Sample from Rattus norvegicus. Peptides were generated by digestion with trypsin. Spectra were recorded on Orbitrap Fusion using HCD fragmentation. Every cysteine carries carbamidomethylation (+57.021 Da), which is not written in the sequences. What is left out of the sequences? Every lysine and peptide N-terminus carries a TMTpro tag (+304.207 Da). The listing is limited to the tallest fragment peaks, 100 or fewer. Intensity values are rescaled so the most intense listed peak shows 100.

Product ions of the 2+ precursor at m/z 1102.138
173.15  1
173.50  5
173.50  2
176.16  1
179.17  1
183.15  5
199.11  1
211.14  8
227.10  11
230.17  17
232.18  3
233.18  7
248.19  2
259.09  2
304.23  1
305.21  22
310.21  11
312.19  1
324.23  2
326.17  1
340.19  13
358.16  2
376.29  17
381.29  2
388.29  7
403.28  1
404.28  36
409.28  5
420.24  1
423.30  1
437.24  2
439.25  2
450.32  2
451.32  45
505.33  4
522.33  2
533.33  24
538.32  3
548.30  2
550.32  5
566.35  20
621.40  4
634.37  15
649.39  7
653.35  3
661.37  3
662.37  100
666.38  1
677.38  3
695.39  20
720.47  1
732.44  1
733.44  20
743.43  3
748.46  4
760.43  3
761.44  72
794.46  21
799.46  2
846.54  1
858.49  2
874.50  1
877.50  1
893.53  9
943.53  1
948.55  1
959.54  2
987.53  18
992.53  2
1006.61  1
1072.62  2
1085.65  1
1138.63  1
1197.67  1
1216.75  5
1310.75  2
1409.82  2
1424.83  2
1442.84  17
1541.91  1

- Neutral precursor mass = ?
  2202.261 Da = 2 × (m/z − 1.00728).

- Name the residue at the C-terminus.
  Lysine, K.

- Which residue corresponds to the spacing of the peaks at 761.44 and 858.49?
  For a gap of 97.05, the match is proline (P), with residue mass 97.05.

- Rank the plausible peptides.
  1) VEEVPELPLVVEDK (confidence 99%)

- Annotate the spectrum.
  int. LP-CO = 183.15; int. PE-CO = 199.11; int. LP = 211.14; int. PE = 227.10; int. EE = 259.09; cleaved tag = 305.21; int. PLV = 310.21; int. LPL = 324.23; int. EVP = 326.17; int. PEL = 340.19; int. EEV = 358.16; a1 = 376.29; b1 = 404.28; int. PLVV = 409.28; int. LPLV = 423.30; int. PELP = 437.24; int. VPEL = 439.25; y1 = 451.32; a2 = 505.33; b2 = 533.33; int. PLVVE = 538.32; int. PELPL = 550.32; y2 = 566.35; a3 = 634.37; int. PELPLV = 649.39; int. PLVVED = 653.35; b3 = 662.37; y3-H2O = 677.38; y3 = 695.39; a4 = 733.44; b4-H2O = 743.43; b4 = 761.44; y4 = 794.46; b5 = 858.49; y5 = 893.53; a6 = 959.54; b6 = 987.53; y6 = 1006.61; y7-H2O = 1085.65; b8 = 1197.67; y8 = 1216.75; b9 = 1310.75; b10 = 1409.82; y10-H2O = 1424.83; y10 = 1442.84; y11 = 1541.91

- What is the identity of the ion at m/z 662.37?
  The ion b3 accounts for m/z 662.37: the first 3 residues (VEE), charge 1+.